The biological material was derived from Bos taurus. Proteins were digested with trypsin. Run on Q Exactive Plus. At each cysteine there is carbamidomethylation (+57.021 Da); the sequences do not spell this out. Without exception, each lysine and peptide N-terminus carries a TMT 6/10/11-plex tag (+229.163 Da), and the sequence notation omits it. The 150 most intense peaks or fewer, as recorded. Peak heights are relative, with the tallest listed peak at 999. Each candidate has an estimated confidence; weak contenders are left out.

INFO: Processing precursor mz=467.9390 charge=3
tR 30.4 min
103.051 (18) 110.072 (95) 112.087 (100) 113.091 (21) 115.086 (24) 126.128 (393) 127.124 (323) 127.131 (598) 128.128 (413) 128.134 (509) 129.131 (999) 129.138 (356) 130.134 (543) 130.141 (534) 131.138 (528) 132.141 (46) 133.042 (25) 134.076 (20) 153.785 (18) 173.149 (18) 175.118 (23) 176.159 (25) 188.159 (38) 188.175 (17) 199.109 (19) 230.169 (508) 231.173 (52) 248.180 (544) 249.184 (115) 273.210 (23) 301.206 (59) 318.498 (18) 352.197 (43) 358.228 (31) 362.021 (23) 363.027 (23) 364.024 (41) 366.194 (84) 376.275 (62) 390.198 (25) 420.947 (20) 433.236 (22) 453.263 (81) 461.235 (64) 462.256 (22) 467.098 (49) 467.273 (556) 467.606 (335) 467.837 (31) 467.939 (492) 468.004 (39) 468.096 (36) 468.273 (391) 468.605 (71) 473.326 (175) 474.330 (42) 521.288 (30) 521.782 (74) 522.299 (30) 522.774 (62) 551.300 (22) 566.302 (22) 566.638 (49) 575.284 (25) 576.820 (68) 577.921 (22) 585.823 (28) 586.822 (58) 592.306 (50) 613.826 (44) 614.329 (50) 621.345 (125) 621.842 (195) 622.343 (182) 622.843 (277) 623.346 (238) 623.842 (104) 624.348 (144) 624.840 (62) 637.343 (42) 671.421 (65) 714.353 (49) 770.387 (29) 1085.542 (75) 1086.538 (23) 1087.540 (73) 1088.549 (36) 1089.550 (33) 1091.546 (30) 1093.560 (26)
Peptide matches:
1) ACNRPTPK (99%)
Modified residues: only the fixed ones; Formula: C54[13C]8H106N16[15N]2O16S; Precursor mass error: -0.9 ppm; Explained intensity: 62%; Bond coverage: 6 of 7; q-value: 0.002; Protein match: Complement factor properdin (CFP, Q17QC8); Residues: 162-169; Protein's organism: Bos taurus; Residues the ladder does not order: P5-T6
Identified fragments:
m/z 376.28: y1 +K
m/z 473.33: y2 +P
m/z 671.42: y4 +PT
m/z 551.30: y7 2+ +CNR
m/z 301.21: b1 +A
m/z 461.24: b2 +C
m/z 575.28: b3 +N
m/z 366.19: b4 2+ +R
m/z 714.35: b4-NH3
m/z 273.21: a1
m/z 433.24: a2
m/z 462.26: p-NH3 3+
m/z 467.94: p 3+
m/z 112.09: imm. R-NH3
m/z 133.04: imm. C(cam)
m/z 230.17: whole tag
m/z 126.13: tag reporter
m/z 127.12: tag reporter
m/z 127.13: tag reporter
m/z 128.13: tag reporter
m/z 128.13: tag reporter
m/z 129.13: tag reporter
m/z 129.14: tag reporter
m/z 130.13: tag reporter
m/z 130.14: tag reporter
m/z 131.14: tag reporter
m/z 113.09: imm. R-NH3 13C
m/z 132.14: tag reporter 13C
m/z 231.17: whole tag 13C
m/z 468.27: p 3+ 13C
m/z 468.61: p 3+ 13C2
m/z 474.33: y2 13C